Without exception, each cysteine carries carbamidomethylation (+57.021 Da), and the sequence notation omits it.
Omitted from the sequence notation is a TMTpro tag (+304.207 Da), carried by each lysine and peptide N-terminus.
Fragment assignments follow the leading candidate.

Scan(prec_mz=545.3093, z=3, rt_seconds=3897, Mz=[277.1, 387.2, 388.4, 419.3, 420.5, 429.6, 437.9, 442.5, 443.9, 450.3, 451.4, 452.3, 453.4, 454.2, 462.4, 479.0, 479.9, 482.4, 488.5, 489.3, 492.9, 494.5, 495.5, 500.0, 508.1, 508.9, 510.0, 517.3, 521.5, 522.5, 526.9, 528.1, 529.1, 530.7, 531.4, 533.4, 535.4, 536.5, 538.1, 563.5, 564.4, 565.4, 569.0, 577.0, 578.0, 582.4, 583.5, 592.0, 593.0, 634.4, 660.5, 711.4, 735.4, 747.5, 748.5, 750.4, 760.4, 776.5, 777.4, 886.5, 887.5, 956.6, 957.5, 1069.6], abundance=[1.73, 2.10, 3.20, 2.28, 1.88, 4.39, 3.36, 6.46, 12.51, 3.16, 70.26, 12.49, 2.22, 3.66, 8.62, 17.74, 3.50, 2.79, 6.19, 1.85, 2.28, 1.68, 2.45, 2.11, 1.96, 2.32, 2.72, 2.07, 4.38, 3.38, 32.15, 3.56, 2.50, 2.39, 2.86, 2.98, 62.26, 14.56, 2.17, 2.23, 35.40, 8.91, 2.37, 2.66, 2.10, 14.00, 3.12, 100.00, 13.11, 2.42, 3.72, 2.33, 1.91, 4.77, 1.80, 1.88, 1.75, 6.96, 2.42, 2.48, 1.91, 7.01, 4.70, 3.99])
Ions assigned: 451.4 (y1 +K) | 582.4 (y2 +M) | 711.4 (y3 +E) | 776.5 (b5) | 462.4 (b6++ +F) | 526.9 (b7++ +E) | 564.4 (a3 or y2-H2O) | 592.0 (b8++ or b3) | 452.3 (y1 iso1) | 777.4 (b5 iso1)
Possible identities:
1. ADTLAFEMK (prob. 95%)
Precursor mass error: +1.1 ppm; Share of listed intensity explained: 51%; Precursor neutral mass: 1632.906 Da

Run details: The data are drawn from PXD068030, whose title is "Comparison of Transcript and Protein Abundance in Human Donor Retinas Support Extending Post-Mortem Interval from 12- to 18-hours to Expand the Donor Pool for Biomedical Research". The sample derives from Homo sapiens. Sample details: material: retina (macular punch inferior to fovea); mixed in multiplex: post-mortem interval 12 h and 18 h, 7 donors; fraction: high pH fraction 27% acetonitrile. Proteins were cut into peptides with trypsin. Note that the data were acquired on Orbitrap Eclipse with CID fragmentation. Expect fragment mass errors of up to 0.5 m/z.